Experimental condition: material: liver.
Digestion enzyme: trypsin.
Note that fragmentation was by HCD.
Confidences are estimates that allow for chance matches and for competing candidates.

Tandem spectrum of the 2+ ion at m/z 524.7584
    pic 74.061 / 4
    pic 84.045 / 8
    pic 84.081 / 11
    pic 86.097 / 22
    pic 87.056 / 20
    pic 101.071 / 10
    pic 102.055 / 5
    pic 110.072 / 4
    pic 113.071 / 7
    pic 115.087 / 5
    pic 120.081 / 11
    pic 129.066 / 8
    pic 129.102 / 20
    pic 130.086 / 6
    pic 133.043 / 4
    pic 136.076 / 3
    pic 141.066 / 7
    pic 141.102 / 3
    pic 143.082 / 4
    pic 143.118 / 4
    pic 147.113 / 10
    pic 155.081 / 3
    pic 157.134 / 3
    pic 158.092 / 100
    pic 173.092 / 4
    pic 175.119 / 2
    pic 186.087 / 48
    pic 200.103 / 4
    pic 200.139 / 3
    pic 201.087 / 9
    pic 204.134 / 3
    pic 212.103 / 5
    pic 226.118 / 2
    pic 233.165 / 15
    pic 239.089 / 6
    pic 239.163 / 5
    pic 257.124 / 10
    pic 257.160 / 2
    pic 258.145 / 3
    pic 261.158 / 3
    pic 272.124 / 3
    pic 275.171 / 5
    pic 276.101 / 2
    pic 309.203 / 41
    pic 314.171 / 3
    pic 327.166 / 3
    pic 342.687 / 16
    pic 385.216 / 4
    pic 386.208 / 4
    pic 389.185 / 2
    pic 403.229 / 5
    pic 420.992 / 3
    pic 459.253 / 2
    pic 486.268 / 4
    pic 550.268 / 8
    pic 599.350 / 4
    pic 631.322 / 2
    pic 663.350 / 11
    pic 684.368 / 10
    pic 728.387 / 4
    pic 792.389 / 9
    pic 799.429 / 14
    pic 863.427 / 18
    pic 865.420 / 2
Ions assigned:
84.045  imm(E-H2O)
84.081  imm(K-NH3)
86.097  imm(L/I)
87.056  a1
101.071  imm(Q)
102.055  imm(E)
115.087  internal AA-CO
129.102  y1-H2O
130.086  y1-NH3
143.082  internal AA
147.113  y1
158.092  a2
173.092  internal AE-CO
186.087  b2
201.087  internal AE
257.124  b3
257.160  y2-H2O
258.145  y2-NH3
272.124  internal AAE
275.171  y2
276.101  internal M(+15.99)Q
314.171  internal AEL
385.216  y3-H2O
389.185  internal LM(+15.99)Q
403.229  y3
486.268  y4-CH4SO
550.268  y4
599.350  y5-CH4SO
663.350  y5
792.389  y6
799.429  y7-CH4SO
863.427  y7
Top hit: (+57.02)-GAAELM(+15.99)QQK (70%)
Neutral mass: 1047.502 Da